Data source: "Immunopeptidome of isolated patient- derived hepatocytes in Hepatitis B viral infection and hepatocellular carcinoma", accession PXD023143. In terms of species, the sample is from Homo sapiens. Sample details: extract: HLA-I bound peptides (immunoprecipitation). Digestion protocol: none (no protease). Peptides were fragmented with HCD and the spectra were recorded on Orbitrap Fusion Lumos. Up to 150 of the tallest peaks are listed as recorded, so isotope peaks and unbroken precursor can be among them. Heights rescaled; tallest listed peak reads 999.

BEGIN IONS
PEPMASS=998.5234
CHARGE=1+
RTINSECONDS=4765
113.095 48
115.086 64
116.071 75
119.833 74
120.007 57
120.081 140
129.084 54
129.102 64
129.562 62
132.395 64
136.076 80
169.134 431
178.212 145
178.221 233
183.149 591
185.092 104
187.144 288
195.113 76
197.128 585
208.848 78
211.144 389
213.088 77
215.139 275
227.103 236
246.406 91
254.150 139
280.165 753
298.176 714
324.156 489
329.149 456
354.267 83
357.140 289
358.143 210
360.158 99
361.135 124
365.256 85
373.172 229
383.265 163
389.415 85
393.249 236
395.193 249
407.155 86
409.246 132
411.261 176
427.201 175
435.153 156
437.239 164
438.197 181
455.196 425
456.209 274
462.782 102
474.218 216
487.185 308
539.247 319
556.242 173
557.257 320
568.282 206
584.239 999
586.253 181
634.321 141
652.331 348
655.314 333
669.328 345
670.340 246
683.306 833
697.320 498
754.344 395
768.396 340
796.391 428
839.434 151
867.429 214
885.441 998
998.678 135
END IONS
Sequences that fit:
- LPPEMEVAL: 0.99
Calculated monoisotopic mass: 997.5154 Da | Precursor mass error: +0.7 ppm | Intensity explained: 24% | Backbone bonds with an ion: 7 of 8 | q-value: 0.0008 | Protein match: Microtubule-associated protein 4 (MAP4, P27816) | Measured neutral mass: 997.516 Da | Order not fixed by the main ion series: P3-E4
Assignments:
ion	m/z
y8	885.441
a2	183.149
b6	697.320
b7	796.391
b2	211.144
a6	669.328
a7	768.396
b8	867.429
b5	568.282
b4	437.239
a8	839.434
a4	409.246